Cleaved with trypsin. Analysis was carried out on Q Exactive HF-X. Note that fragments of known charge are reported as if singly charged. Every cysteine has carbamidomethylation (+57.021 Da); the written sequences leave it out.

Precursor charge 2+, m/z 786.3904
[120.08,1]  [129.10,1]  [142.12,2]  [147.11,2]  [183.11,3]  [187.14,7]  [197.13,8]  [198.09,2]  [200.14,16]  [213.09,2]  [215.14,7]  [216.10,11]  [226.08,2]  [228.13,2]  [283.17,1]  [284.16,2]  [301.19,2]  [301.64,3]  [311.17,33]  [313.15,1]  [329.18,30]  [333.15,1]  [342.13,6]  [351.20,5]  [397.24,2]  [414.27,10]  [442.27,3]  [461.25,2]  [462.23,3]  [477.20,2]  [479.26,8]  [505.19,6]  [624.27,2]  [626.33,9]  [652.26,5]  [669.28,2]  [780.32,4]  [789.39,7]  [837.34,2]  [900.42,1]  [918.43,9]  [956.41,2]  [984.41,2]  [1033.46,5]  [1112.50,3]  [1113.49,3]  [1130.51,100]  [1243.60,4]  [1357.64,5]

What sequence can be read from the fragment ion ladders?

A precursor at m/z 786.3904 with charge 2+ means a neutral mass of 1570.766 Da.

y fragments, read from the C-terminus, starting with one water and one proton (19.018):
y1 147.11: +128.09 = K
y3 351.20: +204.09 = a gap that may be F + G (this step gives no order)
y4 479.26: +128.06 = Q
y5 626.33: +147.07 = F
y6 789.39: +163.06 = Y
y7 918.43: +129.04 = E
y8 1033.46: +115.03 = D
y9 1130.51: +97.05 = P
y10 1243.60: +113.09 = L/I
y11 1357.64: +114.04 = N
Subtracting the last y ion from MH+: 214.13 = a gap that may be L/I + T (this step gives no order)

Stepping through the b ions from the N-terminus, beginning from a proton (1.007):
b2 215.14: +214.13 = a gap that may be L/I + T (this step gives no order)
b3 329.18: +114.04 = N
b4 442.27: +113.09 = L/I

Reading, N- to C-terminus: [gap 214.13]NLPDEYFQ[gap 204.09]K (unresolved stretches are given as masses). L = Leu or Ile.

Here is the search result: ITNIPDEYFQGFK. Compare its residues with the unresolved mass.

- IT: calculated 214.132, observed 214.13
- GF: calculated 204.090, observed 204.09
The whole peptide comes to 1570.767 Da, against 1570.766 measured.

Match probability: 99%
Peak annotations: 120.08: immonium F; 129.10: y1-H2O; 147.11: y1; 187.14: a2; 197.13: b2-H2O; 198.09: int. TN-H2O; 200.14: int. NI-CO; 213.09: int. PD; 215.14: b2; 216.10: int. TN; 228.13: int. NI; 301.19: a3; 311.17: b3-H2O; 329.18: b3; 333.15: int. FQG; 342.13: int. PDE; 351.20: y3; 414.27: a4; 442.27: b4; 461.25: y4-H2O; 462.23: y4-NH3; 479.26: y4; 505.19: int. PDEY; 626.33: y5; 652.26: int. PDEYF; 780.32: int. PDEYFQ; 789.39: y6; 900.42: y7-H2O; 918.43: y7; 1033.46: y8; 1112.50: y9-H2O; 1113.49: y9-NH3; 1130.51: y9; 1243.60: y10; 1357.64: y11